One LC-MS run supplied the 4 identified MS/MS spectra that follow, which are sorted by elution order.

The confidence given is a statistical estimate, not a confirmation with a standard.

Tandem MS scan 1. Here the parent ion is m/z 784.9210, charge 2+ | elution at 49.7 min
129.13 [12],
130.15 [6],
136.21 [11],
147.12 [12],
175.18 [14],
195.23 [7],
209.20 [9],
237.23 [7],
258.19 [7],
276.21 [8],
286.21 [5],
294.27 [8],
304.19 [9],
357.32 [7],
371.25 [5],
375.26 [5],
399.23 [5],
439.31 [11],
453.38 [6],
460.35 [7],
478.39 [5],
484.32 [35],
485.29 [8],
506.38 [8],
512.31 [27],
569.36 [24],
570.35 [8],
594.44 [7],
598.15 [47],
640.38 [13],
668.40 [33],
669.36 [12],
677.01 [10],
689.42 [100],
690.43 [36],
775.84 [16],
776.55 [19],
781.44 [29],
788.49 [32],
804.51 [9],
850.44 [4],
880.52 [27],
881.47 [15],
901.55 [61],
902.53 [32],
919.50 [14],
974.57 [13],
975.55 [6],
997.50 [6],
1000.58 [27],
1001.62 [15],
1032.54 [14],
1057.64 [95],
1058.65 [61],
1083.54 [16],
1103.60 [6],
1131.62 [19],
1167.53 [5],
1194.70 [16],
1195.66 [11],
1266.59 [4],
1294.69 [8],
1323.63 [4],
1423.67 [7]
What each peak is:
175.18 → y1+
478.39 → y4+
689.42 → y7+
788.49 → y8+
901.55 → y9+
1000.58 → y10+
1057.64 → y11+
1194.70 → y12+
598.15 → y12++
677.01 → y14++
304.19 → b3+
375.26 → b4+
512.31 → b5+
569.36 → b6+
668.40 → b7+
781.44 → b8+
880.52 → b9+
460.35 → y4-H2O+
286.21 → b3-H2O+
357.32 → b4-H2O+
276.21 → a3+
484.32 → a5+
640.38 → a7+
775.84 → precursor-H2O++
570.35 → b6+ iso1
669.36 → b7+ iso1
690.43 → y7+ iso1
881.47 → b9+ iso1
902.53 → y9+ iso1
1001.62 → y10+ iso1
1058.65 → y11+ iso1
1195.66 → y12+ iso1
ID: LCSAHGVLVPGGFGVR
Conf.: 0.90

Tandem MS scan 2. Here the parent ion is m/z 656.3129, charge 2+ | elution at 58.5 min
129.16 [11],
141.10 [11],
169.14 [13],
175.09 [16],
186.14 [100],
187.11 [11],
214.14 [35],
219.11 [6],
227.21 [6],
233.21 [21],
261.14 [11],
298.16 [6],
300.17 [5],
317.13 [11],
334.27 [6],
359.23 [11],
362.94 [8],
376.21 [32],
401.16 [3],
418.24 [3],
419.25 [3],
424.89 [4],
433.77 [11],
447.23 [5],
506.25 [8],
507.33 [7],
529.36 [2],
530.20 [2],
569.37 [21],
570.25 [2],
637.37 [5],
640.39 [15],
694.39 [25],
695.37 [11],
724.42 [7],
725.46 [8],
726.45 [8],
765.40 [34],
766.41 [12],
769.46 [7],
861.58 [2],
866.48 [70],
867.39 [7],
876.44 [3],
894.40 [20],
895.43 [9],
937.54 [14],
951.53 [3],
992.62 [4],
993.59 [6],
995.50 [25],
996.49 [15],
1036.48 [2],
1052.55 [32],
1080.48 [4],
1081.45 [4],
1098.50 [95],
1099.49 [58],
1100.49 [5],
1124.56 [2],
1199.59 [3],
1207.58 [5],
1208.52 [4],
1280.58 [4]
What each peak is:
175.09 → y1+
359.23 → y3+
506.25 → y4+
637.37 → y5+
694.39 → y6+
765.40 → y7+
894.40 → y8+
995.50 → y9+
1098.50 → y10+
214.14 → b2+
317.13 → b3+
418.24 → b4+
876.44 → y8-H2O+
1080.48 → y10-H2O+
300.17 → b3-NH3+
401.16 → b4-NH3+
530.20 → b5-NH3+
186.14 → a2+
695.37 → y6+ iso1
766.41 → y7+ iso1
895.43 → y8+ iso1
996.49 → y9+ iso1
1099.49 → y10+ iso1
ID: NVCTEAGMFAIR
Conf.: 0.90

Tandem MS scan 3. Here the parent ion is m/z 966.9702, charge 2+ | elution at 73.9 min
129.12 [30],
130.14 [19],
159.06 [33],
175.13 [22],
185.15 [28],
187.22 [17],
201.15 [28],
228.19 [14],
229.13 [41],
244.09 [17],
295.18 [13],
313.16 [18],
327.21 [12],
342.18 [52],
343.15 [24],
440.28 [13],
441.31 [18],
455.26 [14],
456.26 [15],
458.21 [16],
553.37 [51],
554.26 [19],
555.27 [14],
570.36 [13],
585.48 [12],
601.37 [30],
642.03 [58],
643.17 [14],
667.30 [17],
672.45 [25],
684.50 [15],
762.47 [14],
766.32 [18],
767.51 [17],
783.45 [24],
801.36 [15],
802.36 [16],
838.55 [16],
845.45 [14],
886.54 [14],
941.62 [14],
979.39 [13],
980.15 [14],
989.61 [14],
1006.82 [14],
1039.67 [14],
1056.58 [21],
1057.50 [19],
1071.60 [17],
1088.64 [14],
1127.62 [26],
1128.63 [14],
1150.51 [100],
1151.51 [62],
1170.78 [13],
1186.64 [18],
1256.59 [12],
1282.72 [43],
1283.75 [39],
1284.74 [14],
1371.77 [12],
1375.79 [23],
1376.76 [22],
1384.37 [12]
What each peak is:
601.37 → y5+
672.45 → y6+
1150.51 → y10+
229.13 → b2+
342.18 → b3+
441.31 → b4+
570.36 → b5+
684.50 → b6+
783.45 → b7+
129.12 → y1-H2O+
667.30 → b6-NH3+
766.32 → b7-NH3+
201.15 → a2+
1151.51 → y10+ iso1
ID: DLLVENVPYCDAPTQKQ
Conf.: 0.90

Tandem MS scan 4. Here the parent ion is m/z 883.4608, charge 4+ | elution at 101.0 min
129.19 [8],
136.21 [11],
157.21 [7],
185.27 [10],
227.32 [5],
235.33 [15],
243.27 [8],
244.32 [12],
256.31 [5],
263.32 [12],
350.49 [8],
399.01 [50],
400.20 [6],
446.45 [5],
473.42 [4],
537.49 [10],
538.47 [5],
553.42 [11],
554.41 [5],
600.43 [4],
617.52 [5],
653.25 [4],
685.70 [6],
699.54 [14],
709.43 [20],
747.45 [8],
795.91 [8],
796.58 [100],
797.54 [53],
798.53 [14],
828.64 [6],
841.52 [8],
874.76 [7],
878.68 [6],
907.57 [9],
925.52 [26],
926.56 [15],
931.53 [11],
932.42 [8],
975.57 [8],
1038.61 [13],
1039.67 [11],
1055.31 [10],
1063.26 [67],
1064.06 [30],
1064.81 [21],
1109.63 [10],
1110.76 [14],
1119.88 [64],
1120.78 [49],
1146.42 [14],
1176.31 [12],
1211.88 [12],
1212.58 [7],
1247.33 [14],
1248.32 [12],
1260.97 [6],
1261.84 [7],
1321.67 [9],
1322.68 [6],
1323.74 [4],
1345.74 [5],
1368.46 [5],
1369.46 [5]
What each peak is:
244.32 → y2+
473.42 → y4+
699.54 → y6+
350.49 → y6++
796.58 → y7+
399.01 → y7++
925.52 → y8+
1038.61 → y9+
1109.63 → y10+
263.32 → b2+
653.25 → b6+
1321.67 → b12+
1063.26 → b19++
709.43 → b19+++
1119.88 → b20++
1176.31 → b21++
1211.88 → b22++
1247.33 → b23++
1368.46 → b25++
129.19 → y1-H2O+
227.32 → y2-NH3+
907.57 → y8-H2O+
1110.76 → b20-H2O++
235.33 → a2+
136.21 → immonium Y
797.54 → y7+ iso1
926.56 → y8+ iso1
1322.68 → b12+ iso1
ID: YVECSALTQRGLKNVFDEAILAALEPPETQPK
Conf.: 0.90

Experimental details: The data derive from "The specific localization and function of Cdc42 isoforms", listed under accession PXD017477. The sample was sourced from Homo sapiens. The sample: strain: HEK; material: cell lysate; extract: GFP-Trap immunoprecipitation, on-bead trypsin/LysC digest; time: 2 days after transfection. The enzyme used for digestion was trypsin. Precursors were fragmented using HCD; instrument: Orbitrap Fusion. Expect fragment mass errors of up to 0.5 m/z.